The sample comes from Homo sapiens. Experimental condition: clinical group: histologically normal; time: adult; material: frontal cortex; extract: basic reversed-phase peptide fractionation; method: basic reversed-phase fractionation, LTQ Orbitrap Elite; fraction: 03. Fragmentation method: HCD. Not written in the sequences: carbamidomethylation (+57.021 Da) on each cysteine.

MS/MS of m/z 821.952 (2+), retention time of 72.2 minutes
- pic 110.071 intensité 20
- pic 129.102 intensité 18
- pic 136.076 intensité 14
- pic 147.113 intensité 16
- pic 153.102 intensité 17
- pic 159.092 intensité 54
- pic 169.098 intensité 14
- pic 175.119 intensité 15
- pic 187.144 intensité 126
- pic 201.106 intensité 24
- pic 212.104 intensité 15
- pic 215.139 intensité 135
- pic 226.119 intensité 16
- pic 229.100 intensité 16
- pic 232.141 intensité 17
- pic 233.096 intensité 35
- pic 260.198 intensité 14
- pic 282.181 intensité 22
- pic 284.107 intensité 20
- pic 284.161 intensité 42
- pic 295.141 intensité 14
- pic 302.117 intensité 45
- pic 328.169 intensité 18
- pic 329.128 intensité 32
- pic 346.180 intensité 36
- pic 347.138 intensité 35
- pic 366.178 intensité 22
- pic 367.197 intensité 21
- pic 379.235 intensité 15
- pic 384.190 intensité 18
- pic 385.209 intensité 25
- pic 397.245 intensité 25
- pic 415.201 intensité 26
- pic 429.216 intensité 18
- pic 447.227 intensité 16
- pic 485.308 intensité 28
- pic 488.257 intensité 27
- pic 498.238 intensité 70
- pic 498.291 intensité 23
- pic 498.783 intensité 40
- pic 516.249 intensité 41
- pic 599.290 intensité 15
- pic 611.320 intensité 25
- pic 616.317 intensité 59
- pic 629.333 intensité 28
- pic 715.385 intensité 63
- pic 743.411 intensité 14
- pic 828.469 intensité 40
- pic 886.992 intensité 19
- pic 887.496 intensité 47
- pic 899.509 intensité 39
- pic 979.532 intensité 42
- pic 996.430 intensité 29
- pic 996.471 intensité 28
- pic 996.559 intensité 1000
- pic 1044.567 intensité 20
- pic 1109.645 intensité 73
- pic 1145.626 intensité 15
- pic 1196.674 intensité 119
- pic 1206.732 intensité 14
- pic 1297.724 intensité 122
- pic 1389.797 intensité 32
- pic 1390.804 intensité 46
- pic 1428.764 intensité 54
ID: TLMTSLPALVQQQGR 99%
Calculated mass: 1641.8872 Da
Share of listed intensity explained: 69%
Taxon: Homo sapiens
Observed mass: 1641.889 Da
Residues whose order the peaks leave open: T1-L2
Matched peaks:
996.559: y9
215.139: b2
187.144: a2
1297.724: y12
1196.674: y11
1109.645: y10
715.385: y6
616.317: y5
1428.764: y13
979.532: y9-17
516.249: b5-18
828.469: y7
498.783: y9^2
899.509: y8
346.180: b3
233.096: internal MT
629.333: b6-18
488.257: y4
282.181: internal LPA
328.169: b3-18
429.216: b4-18
232.141: y2
447.227: b4
599.290: y5-17
175.119: y1
169.098: internal PA